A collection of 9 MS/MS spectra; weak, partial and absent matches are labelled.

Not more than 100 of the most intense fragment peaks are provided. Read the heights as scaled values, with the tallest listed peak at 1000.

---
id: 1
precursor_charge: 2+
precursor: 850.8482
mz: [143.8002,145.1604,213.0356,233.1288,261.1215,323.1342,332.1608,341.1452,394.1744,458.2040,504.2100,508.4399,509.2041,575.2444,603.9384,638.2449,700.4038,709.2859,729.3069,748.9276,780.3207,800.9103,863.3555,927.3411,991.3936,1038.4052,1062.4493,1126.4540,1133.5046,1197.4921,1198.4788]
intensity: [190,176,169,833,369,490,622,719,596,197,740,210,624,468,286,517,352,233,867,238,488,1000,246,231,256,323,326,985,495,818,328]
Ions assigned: 394.1744 is y3 +C(+57.02)SK, 509.2041 is y4 +D, 638.2449 is y5 +E, 709.2859 is y6 +A, 780.3207 is y7 +A, 1126.4540 is y10 +AQM(+15.99), 1197.4921 is y11 +A, 729.3069 is y13 2+ +PY, 341.1452 is b3 +(+27.99)-NTP, 504.2100 is b4 +Y, 575.2444 is b5 +A, 863.3555 is y8-CH4SO, 1062.4493 is y10-CH4SO, 323.1342 is b3-H2O, 233.1288 is int PY-CO, 261.1215 is int PY, 332.1608 is int PYA
Peptide call: (+27.99)-NTPYAAQM(+15.99)AAEDC(+57.02)SK, 90%
Modifications: formylation on the N-terminus, oxidation on M8 and carbamidomethylation on C13
Theoretical neutral mass: 1699.6818 Da
Order not fixed by the main ion series: N1-T2, A6-M8, C13-K15

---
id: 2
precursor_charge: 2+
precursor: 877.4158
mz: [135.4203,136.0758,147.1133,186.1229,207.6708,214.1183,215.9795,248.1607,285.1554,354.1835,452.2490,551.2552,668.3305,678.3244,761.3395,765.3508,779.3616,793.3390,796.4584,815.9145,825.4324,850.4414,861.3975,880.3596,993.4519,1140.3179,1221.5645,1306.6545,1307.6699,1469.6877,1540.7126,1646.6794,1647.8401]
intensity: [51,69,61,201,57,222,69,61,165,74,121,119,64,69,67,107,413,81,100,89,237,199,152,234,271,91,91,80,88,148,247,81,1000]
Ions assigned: 147.1133 is y1 +K, 793.3390 is y7, 880.3596 is y8 +S, 993.4519 is y9 +L, 1221.5645 is y11 +DI, 1469.6877 is y13 +FT, 1540.7126 is y14 +A, 214.1183 is b2 +NV, 285.1554 is b3 +A, 186.1229 is a2
Peptide call: NVAFTDILSD(+57.02)GSSENK, 20%; alternatively NVAFTDILSDGSSE(+57.02)NK, 15%
The site of the modification is ambiguous.

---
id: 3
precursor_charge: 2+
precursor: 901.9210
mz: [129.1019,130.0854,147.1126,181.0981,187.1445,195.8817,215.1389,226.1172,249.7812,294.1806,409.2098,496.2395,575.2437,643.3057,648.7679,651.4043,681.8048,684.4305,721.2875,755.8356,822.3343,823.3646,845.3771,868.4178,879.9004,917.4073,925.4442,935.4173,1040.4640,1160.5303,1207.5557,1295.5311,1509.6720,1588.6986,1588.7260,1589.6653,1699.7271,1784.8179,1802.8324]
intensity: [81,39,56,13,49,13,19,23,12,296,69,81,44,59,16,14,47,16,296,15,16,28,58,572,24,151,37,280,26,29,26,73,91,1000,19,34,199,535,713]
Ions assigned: 147.1126 is y1 +K, 294.1806 is y2 +F, 409.2098 is y3 +D, 496.2395 is y4 +S, 643.3057 is y5 +F, 868.4178 is y7 +PQ, 1040.4640 is y8 +D(+57.02), 681.8048 is y11 2+ +HQG, 1588.6986 is y13 +PE, 845.3771 is y14 2+ +T, 215.1389 is b2 +LT, 935.4173 is b8, 1160.5303 is b10 +PQ, 129.1019 is y1-H2O, 130.0854 is y1-NH3, 917.4073 is b8-H2O, 187.1445 is a2, 1802.8324 is precursor, 226.1172 is int PQ, 575.2437 is int PQFSD, 721.2875 is int PEHQGD(+57.02)
Peptide call: LTPEHQGD(+57.02)PQFSDFK, 45%; alternatively LTPEH(+57.02)QGDPQFSDFK, 30%
The site of the modification is ambiguous.

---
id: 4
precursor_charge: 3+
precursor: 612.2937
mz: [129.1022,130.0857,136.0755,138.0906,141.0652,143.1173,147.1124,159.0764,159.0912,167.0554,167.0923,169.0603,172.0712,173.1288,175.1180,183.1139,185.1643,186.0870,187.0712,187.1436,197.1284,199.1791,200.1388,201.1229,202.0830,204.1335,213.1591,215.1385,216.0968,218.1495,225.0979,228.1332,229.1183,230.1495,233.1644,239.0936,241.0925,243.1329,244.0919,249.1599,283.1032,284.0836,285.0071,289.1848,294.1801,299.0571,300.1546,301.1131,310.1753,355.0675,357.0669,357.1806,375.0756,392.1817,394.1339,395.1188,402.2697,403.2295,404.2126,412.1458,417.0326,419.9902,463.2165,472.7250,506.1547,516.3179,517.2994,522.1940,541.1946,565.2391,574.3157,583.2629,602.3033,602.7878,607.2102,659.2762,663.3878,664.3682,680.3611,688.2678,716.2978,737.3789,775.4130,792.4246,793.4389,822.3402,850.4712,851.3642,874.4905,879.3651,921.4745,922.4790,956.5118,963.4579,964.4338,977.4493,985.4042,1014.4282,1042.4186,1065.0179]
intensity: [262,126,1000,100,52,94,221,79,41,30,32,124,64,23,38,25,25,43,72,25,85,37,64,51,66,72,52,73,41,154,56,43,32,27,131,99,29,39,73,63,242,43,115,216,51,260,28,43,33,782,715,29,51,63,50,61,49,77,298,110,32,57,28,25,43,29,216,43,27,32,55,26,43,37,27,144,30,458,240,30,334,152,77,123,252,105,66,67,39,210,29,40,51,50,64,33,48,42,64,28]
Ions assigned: 147.1124 is y1 +K, 218.1495 is y2 +A, 289.1848 is y3 +A, 402.2697 is y4 +I, 517.2994 is y5 +D, 680.3611 is y6 +Y, 793.4389 is y7 +L, 956.5118 is y8 +Y, 225.0979 is b2 +HS, 716.2978 is b6, 879.3651 is b7 +Y, 1042.4186 is b8 +Y, 129.1022 is y1-H2O, 130.0857 is y1-NH3, 200.1388 is y2-H2O, 201.1229 is y2-NH3, 851.3642 is a7, 1014.4282 is a8, 300.1546 is int DIA, 392.1817 is int LYD, 463.2165 is int YDIA, 136.0755 is imm Y
Peptide call: HSFTAD(+57.02)YYLYDIAAK, 35%; alternatively (+57.02)-HSFTADYYLYDIAAK, 15%; alternatively H(+57.02)SFTADYYLYDIAAK, 10%
The site of the modification is ambiguous.

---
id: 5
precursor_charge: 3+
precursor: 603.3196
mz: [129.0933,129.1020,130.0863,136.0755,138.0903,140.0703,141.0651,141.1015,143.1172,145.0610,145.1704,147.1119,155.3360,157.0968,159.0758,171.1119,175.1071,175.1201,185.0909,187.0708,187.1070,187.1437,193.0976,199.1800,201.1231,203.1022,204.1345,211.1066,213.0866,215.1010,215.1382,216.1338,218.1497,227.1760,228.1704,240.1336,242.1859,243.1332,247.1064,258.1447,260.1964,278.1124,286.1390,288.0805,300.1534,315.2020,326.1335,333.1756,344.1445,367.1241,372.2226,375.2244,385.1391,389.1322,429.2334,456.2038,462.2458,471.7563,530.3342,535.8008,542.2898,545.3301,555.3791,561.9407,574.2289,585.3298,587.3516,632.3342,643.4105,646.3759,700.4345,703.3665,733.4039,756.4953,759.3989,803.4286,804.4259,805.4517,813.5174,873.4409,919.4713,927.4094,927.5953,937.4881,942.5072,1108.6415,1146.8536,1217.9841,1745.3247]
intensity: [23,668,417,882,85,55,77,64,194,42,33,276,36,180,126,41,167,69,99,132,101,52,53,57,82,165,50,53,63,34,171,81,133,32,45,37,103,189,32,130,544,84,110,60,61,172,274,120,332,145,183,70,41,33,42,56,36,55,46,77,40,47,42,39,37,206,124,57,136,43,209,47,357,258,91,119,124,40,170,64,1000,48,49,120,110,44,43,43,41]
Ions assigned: 147.1119 is y1 +K, 218.1497 is y2 +A, 315.2020 is y3 +P, 587.3516 is y5 +SK(+57.02), 700.4345 is y6 +I, 813.5174 is y7 +L, 545.3301 is y9 2+ +YL, 803.4286 is y14 2+, 203.1022 is b2 +TT, 129.1020 is y1-H2O, 130.0863 is y1-NH3, 201.1231 is y2-NH3, 185.0909 is b2-H2O, 175.1071 is a2, 288.0805 is int DDG, 389.1322 is int TDDG, 136.0755 is imm Y
Peptide call: TTDDGTQYLLISK(+57.02)PAK, 55%; alternatively TTD(+57.02)DGTQYLLISKPAK, 5%; alternatively TTDD(+57.02)GTQYLLISKPAK, 5%
The site of the modification is ambiguous.

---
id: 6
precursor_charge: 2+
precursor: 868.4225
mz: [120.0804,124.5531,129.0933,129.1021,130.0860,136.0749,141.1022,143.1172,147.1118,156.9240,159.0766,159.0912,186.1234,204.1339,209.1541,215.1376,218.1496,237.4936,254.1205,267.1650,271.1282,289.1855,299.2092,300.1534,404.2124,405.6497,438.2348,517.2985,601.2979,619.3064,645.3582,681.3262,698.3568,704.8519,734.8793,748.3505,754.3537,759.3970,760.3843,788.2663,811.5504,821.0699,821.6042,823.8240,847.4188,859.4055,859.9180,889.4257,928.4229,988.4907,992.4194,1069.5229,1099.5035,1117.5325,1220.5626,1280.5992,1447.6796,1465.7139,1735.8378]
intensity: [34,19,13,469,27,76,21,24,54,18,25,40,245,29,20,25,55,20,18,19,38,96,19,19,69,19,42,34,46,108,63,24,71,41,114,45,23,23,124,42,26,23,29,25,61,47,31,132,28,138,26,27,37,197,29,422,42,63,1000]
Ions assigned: 147.1118 is y1 +K, 218.1496 is y2 +A, 289.1855 is y3 +A, 404.2124 is y4 +D, 517.2985 is y5 +I, 645.3582 is y6 +Q, 760.3843 is y7 +D, 889.4257 is y8 +E, 988.4907 is y9 +V, 1117.5325 is y10 +E, 1280.5992 is y11 +Y, 704.8519 is y12 2+ +K, 1465.7139 is y13 +G, 271.1282 is b2 +(+27.99)-EL, 619.3064 is b5 +GKY, 748.3505 is b6 +E, 847.4188 is b7 +V, 129.1021 is y1-H2O, 130.0860 is y1-NH3, 438.2348 is b4-H2O, 601.2979 is b5-H2O, 300.1534 is a3, 859.4055 is precursor-H2O 2+, 859.9180 is precursor-NH3 2+, 1735.8378 is precursor, 186.1234 is int GK, 299.2092 is int LGK, 136.0749 is imm Y
Peptide call: (+27.99)-ELGKYEVEDQIDAAK, 85%
Modifications: formylation on the N-terminus
Theoretical neutral mass: 1734.8312 Da
Order not fixed by the main ion series: E1-L2

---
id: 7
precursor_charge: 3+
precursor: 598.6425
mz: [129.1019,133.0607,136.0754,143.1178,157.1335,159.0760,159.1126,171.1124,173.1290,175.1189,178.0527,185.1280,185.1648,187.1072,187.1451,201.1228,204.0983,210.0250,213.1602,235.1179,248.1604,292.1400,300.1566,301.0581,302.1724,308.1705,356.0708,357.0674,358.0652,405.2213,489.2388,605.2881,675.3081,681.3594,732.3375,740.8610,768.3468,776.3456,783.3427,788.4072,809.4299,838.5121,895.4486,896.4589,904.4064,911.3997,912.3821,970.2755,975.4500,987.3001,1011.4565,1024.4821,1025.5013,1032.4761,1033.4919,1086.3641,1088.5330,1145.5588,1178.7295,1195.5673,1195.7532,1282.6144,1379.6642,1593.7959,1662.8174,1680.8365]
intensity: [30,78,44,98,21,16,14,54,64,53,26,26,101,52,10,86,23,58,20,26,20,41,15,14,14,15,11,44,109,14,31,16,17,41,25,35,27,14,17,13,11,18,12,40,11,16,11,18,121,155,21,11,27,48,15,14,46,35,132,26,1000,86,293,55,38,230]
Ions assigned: 175.1189 is y1 +R, 489.2388 is y4 +AQD, 675.3081 is y5 +E(+57.02), 732.3375 is y6 +G, 904.4064 is y8 +AT, 975.4500 is y9 +A, 1032.4761 is y10 +G, 1145.5588 is y11 +I, 1282.6144 is y12 +H, 1379.6642 is y13 +P, 740.8610 is y14 2+ +T, 1593.7959 is y15 +L, 1680.8365 is y16 +S, 201.1228 is b2 +IS, 788.4072 is y15-H2O 2+, 1662.8174 is y16-H2O, 173.1290 is a2, 302.1724 is int SLT, 308.1705 is int HIG
Peptide call: ISLTPHIGAATGE(+57.02)AQDR, 55%; alternatively ISLTPH(+57.02)IGAATGEAQDR, 10%
The site of the modification is ambiguous.

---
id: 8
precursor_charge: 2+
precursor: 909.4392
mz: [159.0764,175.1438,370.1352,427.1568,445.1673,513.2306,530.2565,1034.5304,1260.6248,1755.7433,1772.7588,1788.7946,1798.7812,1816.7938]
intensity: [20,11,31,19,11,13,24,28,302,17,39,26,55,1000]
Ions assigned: 1034.5304 is y8, 1260.6248 is y10 +PE, 445.1673 is b4, 370.1352 is b3-H2O, 427.1568 is b4-H2O, 159.0764 is a1
Peptide call: (+57.02)-ESNGLPEGTYYYIVR, 20%; alternatively E(+57.02)SNGLPEGTYYYIVR, 20%
The site of the modification is ambiguous.

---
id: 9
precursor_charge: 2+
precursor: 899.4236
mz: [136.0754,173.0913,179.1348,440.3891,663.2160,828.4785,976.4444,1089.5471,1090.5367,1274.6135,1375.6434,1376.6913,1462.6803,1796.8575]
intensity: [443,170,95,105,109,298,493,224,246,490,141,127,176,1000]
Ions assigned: 976.4444 is y9, 1089.5471 is y10 +I, 1274.6135 is y13 +GGA, 1375.6434 is y14 +T, 1462.6803 is y15 +S, 173.0913 is b2 +TA, 136.0754 is imm Y
Peptide call: TAYSTGGAITN(-17.03)AYTNGPR, 20%; alternatively TAYSTGGAITNAYTN(-17.03)GPR, 20%
The site of the modification is ambiguous.

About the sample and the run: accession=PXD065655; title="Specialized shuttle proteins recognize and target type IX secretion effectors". The sample was obtained from Flavobacterium johnsoniae. The digestion used trypsin. Acquisition was done on Q Exactive Plus. These are deconvoluted peaks, so an ion of higher charge, the precursor included, can appear at its 1+ m/z.